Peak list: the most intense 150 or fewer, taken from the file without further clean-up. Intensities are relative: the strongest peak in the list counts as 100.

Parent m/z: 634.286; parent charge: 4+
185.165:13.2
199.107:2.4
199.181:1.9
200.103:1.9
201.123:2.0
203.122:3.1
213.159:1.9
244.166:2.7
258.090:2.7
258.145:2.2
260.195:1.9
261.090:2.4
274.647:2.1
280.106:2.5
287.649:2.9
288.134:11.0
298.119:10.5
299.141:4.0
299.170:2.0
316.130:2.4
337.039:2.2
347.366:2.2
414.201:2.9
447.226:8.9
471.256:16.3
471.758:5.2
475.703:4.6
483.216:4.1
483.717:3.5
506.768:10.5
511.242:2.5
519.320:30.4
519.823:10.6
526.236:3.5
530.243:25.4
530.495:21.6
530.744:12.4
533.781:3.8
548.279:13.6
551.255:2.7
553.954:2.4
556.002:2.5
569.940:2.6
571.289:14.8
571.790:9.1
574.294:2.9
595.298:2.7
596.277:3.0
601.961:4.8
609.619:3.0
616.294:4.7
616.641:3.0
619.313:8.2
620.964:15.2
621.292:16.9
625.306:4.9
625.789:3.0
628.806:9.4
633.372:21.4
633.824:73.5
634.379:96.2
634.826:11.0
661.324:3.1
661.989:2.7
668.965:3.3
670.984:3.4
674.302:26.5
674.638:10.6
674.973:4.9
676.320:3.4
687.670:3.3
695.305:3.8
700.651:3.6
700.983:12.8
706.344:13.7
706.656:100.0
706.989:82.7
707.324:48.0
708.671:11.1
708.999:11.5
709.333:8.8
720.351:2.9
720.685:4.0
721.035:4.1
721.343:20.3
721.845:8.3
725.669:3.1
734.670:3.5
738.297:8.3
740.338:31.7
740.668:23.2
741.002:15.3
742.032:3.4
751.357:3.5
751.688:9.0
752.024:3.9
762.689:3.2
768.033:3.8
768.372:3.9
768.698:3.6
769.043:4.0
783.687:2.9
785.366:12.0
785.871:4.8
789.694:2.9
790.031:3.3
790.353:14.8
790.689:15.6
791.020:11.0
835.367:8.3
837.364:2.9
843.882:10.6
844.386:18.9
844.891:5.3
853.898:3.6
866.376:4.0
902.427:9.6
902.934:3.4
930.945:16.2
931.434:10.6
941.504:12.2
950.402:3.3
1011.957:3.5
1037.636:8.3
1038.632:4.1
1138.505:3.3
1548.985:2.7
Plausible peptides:
1) EWTPC(cam)GPHQGQDEGRGPAPGSGTR 99%
PTMs: carbamidomethylation on C5
Theoretical neutral mass: 2533.1153 Da
Bond coverage: 12 of 23
Protein match: Sterile alpha motif domain-containing protein 1 (SAMD1, Q6SPF0)
Species: Homo sapiens
Precursor neutral mass: 2533.115 Da
Peak assignments: y6+ at 574.294; y6++ at 287.649; y11++ at 506.768; y12++ +E at 571.289; y13++ +D at 628.806; y15++ +GQ at 721.343; y16++ +Q at 785.366; y17++ +H at 853.898; y18++ +P at 902.427; y18+++ at 601.961; y19++ +G at 930.945; y19+++ at 620.964; y20+++ +C(cam) at 674.302; y21+++ +P at 706.656; y21++++ at 530.243; y22+++ +T at 740.338; b2+ +EW at 316.130; b2-H2O+ at 298.119; a2+ at 288.134; internal TP at 199.107; internal PC(cam) at 258.090; y21++++ isotope at 530.495; y21++++ 2nd isotope at 530.744; y12++ isotope at 571.790; y20+++ isotope at 674.638; y20+++ 2nd isotope at 674.973; y21+++ isotope at 706.989; y21+++ 2nd isotope at 707.324; y15++ isotope at 721.845; y22+++ isotope at 740.668; y22+++ 2nd isotope at 741.002; y16++ isotope at 785.871; y18++ isotope at 902.934

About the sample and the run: The biological source of the sample is Homo sapiens. The sample: material: cell lysate tryptic digest; method: 1D RP UHPLC-MS/MS, 600 min gradient. Digestion: trypsin. Fragmentation mode: HCD.